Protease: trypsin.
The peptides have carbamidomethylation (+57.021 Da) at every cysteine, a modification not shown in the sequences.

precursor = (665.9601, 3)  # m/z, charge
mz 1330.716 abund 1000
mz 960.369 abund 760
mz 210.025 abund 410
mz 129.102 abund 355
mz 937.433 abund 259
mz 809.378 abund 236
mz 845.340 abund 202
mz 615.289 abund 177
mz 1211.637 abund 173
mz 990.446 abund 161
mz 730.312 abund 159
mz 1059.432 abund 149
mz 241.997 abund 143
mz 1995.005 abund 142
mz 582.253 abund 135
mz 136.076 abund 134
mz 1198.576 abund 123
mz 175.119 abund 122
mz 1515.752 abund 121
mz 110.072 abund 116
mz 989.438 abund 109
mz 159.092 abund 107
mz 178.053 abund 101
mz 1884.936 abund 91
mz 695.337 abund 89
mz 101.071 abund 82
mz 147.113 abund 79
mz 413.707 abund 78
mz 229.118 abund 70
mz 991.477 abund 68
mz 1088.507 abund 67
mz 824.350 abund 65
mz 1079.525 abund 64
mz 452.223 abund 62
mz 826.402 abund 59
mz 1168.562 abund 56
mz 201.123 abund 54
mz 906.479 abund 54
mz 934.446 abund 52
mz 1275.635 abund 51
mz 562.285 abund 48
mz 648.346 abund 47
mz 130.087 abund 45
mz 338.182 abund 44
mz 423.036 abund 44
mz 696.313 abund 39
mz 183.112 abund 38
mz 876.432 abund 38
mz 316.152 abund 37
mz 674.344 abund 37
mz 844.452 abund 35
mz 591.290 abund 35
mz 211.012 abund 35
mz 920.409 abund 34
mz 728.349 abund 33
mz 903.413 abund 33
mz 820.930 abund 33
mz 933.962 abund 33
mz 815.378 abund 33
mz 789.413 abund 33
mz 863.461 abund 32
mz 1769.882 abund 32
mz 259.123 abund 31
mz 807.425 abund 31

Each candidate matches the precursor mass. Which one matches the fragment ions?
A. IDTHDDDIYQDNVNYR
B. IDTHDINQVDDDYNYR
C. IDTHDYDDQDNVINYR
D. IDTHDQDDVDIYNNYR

Chosen: B (IDTHDINQVDDDYNYR). Matched b and y ion counts: 5 for A, 13 for B, 5 for C and 5 for D.

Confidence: 0.99
What each peak is: 175.119 = y1, 338.182 = y2, 452.223 = y3, 615.289 = y4, 730.312 = y5, 845.340 = y6, 960.369 = y7, 1059.432 = y8, 229.118 = b2, 582.253 = b5, 695.337 = b6, 809.378 = b7, 937.433 = b8, 920.409 = b8-NH3, 201.123 = a2, 101.071 = immonium Q, 110.072 = immonium H, 136.076 = immonium Y
Another precursor seems to contribute: KSDIYISVVSSSHNVCAK/3 at m/z 665.34, with 147.113 = y1, 591.290 = y5, 728.349 = y6, 807.425 = b7, 815.378 = y7